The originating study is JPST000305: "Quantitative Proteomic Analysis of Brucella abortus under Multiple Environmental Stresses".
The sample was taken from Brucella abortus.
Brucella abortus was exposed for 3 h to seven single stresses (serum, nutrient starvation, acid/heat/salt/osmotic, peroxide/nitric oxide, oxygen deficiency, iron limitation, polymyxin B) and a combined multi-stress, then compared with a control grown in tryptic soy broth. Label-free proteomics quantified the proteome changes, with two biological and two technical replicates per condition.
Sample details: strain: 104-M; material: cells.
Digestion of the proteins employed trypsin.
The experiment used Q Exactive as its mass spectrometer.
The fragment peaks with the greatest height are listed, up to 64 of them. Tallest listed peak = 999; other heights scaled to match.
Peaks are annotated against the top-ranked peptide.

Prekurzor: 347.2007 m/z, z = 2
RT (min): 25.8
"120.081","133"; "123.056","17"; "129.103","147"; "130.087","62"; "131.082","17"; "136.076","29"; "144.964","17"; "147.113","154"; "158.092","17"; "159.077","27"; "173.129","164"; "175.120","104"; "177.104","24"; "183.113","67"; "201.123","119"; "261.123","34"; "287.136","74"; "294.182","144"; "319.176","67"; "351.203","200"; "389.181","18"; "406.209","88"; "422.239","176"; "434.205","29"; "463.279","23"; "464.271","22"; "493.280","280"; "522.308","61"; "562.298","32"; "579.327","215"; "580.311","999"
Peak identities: immonium F 120.081, y1-H2O 129.103, y1-NH3 130.087, SA-CO internal 131.082, y1 147.113, SA internal 159.077, a2 173.129, b2-H2O 183.113, b2 201.123, SAAG internal 287.136, y2 294.182, y3 351.203, y4 422.239, y5 493.280, y6-H2O 562.298, y6 580.311
Likeliest peptide: ISAAGFK (prob. 99%)
Mods: none | Explained intensity: 78% | Backbone bonds with an ion: 6 of 6 | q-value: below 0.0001 | Protein match: TonB system transport protein, ExbD/TolR family (BruAb1_1684, Q57BI1) | Location: 132-138 | Taxon: Brucella abortus | Observed mass: 692.387 Da